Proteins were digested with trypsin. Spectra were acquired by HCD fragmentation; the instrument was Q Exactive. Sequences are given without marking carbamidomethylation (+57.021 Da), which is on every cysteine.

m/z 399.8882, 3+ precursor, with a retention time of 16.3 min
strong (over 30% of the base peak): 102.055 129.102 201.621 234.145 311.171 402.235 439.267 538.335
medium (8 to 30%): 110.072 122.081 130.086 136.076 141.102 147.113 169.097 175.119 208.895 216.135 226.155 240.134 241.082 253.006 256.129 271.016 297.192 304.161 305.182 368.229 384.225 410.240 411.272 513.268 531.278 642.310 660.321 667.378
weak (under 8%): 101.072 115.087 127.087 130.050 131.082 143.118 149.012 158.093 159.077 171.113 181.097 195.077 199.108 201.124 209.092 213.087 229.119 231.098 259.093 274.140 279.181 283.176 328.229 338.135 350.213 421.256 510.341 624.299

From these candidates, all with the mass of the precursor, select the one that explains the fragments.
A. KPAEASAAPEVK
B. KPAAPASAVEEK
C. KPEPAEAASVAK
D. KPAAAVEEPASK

D, sequence KPAAAVEEPASK. The counts of b and y ions that match are 3 for A, 4 for B, 2 for C and 13 for D.

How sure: 99%
Fragment matches: 439.267 b5 | 402.235 y4 | 129.102 y1-H2O | 102.055 immonium E | 234.145 y2 | 311.171 internal-PAAA | 538.335 b6 | 201.621 y4^2+ | 169.097 internal-PA | 305.182 y3 | 240.134 internal-PAA | 368.229 b4 | 513.268 y5-H2O | 147.113 y1 | 660.321 y6 | 667.378 b7 | 256.129 internal-PAS | 297.192 b3 | 216.135 y2-H2O | 141.102 internal-PA-CO | 130.086 y1-NH3 | 241.082 internal-EE-H2O | 642.310 y6-H2O | 226.155 b2 | 531.278 y5 | 384.225 y4-H2O | 410.240 internal-PAAAV | 411.272 a5 | 279.181 b3-H2O | 259.093 internal-EE | 143.118 internal-AV-CO | 510.341 a6 | 229.119 internal-VE | 421.256 b5-H2O | 201.124 internal-VE-CO | 159.077 internal-AS | 231.098 internal-EE-CO | 131.082 internal-AS-CO | 171.113 internal-AV